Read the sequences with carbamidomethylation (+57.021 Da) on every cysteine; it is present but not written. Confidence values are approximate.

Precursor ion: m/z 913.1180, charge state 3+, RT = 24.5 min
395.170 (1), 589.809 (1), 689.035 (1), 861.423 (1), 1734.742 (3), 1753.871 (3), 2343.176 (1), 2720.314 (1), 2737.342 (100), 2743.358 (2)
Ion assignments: y19 (1753.87), y25 (2343.18), b4 (395.17), b12^2 (589.81), p (2737.34)
Putative peptide: HGEAPAPRPAPPQGGGGGSAGGLSQEELR, uncertain, 60%
Observed mass: 2736.332 Da

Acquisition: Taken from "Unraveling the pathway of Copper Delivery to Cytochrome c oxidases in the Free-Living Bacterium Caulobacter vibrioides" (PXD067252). Source organism: Caulobacter vibrioides NA1000. Sample conditions: strain: NA1000; material: whole cells. Digestion enzyme: trypsin. Instrument used: timsTOF Pro.